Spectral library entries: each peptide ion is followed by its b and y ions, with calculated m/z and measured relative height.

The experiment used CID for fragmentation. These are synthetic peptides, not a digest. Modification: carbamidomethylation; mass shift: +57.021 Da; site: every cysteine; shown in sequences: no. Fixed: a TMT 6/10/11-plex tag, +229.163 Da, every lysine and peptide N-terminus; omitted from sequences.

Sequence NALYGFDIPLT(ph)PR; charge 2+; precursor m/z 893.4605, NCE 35
272.172 310 y2
344.213 50 b1
415.250 50 b2
453.186 20 y3
528.334 160 b3
548.265 20 y9++
566.270 80 y4
629.797 20 y10++
663.323 360 y5
686.339 10 y11++
691.398 170 b4
721.858 30 y12++
748.419 90 b5
776.407 390 y6
895.488 20 b6
1010.514 999 b7
1038.502 30 y8
1095.523 70 y9
1123.599 649 b8
1220.651 20 b9
1258.587 50 y10
1333.735 60 b10
1371.671 20 y11
1442.708 20 y12
1611.802 10 b12

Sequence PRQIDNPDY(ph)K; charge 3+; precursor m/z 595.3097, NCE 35
242.166 20 b2++
306.195 10 b3++
327.223 20 b1
362.737 30 b4++
367.670 20 y3++
376.276 160 y1
416.196 210 y4++
420.250 999 b5++
473.218 50 y5++
477.272 480 b6++
483.324 60 b2
525.798 60 b7++
530.731 70 y6++
583.312 460 b8++
587.273 230 y7++
611.383 20 b3
619.305 210 y2
651.302 20 y8++
704.827 80 b9++
724.467 20 b4
729.353 30 y9++
734.332 80 y3
831.385 230 y4
839.494 30 b5
945.428 220 y5
953.537 40 b6
1060.455 10 y6

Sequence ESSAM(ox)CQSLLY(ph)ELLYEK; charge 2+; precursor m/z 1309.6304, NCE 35
376.276 310 y1
446.245 130 b2
505.318 490 y2
533.277 130 b3
604.314 350 b4
668.382 999 y3
690.357 40 y8++
746.899 60 y9++
751.349 230 b5
781.466 599 y4
790.415 60 y10++
854.444 90 y11++
894.550 679 y5
911.380 230 b6
934.459 90 y12++
1007.977 110 y13++
1023.592 500 y6
1039.439 559 b7
1043.496 130 y14++
1087.012 190 y15++
1126.471 360 b8
1130.528 130 y16++
1239.555 609 b9
1266.622 949 y7
1352.639 310 b10
1379.706 509 y8
1492.790 509 y9
1579.822 529 y10
1595.668 190 b11
1707.881 120 y11
1724.711 160 b12
1837.795 180 b13
1867.911 80 y12
1950.879 529 b14

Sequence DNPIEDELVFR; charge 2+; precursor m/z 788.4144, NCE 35
322.187 30 y2
345.197 300 b1
421.256 30 y3
459.240 300 b2
534.340 270 y4
556.293 60 b3
559.298 30 y9++
663.382 999 y5
669.377 160 b4
778.409 140 y6
798.419 180 b5
907.452 70 y7
913.446 929 b6
1020.536 40 y8
1042.489 270 b7
1117.589 370 y9
1155.573 160 b8
1231.632 250 y10
1254.641 150 b9
1401.710 80 b10

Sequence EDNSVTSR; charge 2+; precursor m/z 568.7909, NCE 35
175.119 90 y1
262.151 30 y2
332.175 10 y6++
359.213 130 b1
363.199 50 y3
462.267 50 y4
474.240 999 b2
549.299 100 y5
588.283 90 b3
663.342 989 y6
675.315 260 b4
774.383 470 b5
778.369 200 y7
875.431 230 b6
962.463 170 b7